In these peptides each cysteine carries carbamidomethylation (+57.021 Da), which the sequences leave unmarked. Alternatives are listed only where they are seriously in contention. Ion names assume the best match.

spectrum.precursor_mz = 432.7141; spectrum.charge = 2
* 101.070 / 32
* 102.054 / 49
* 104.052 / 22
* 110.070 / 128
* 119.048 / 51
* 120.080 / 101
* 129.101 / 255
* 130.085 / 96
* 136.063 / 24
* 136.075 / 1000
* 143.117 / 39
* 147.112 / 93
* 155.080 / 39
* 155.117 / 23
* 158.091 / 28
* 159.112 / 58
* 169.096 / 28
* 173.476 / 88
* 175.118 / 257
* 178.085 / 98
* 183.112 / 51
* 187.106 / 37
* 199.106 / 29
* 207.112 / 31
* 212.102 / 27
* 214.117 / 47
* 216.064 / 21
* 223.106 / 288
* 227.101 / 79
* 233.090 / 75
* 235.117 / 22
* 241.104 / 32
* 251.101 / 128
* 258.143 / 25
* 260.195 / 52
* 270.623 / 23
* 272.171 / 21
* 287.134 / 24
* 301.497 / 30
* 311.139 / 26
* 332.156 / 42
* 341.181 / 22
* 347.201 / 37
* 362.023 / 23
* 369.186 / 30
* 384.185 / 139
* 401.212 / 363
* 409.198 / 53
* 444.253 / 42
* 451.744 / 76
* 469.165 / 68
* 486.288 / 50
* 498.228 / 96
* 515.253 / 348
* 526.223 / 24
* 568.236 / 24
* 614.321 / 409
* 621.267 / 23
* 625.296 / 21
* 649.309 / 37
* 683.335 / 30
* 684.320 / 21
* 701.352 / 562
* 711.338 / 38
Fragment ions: y1 at 175.118, y3 at 401.212, y4 at 515.253, y5 at 614.321, y6 at 701.352, b2 at 251.101, y1-NH3 at 158.091, y2-NH3 at 287.134, y3-NH3 at 384.185, y4-NH3 at 498.228, y6-H2O at 683.335, y6-NH3 at 684.320, b2-H2O at 233.090, b3-H2O at 332.156, a2 at 223.106, int. SV-CO at 159.112, int. SV-H2O at 169.096, int. SV at 187.106, int. PE-CO at 199.106, int. NP at 212.102, int. VN at 214.117, int. PE at 227.101, immonium E at 102.054, immonium Y at 136.075
Sequence: YSVNPER [confident]
Modified residues: none
Error: -0.1 ppm
Cleavages seen: 5 of 6
Protein match: Neutral cholesterol ester hydrolase 1 (ROHU_000611, A0A498P431)
Residues: 178-184
Neutral mass: 863.414 Da
Stretches of unproven order: P5-E6

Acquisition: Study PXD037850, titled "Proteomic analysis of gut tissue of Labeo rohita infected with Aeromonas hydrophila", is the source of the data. The sample was taken from Labeo rohita. Conditions of this sample: material: intestine tissue; treatment: vehicle (PBS injection); time: 48 hours post infection. Proteins were cut into peptides with trypsin. Instrument used: Orbitrap Fusion. Fragmentation used: HCD.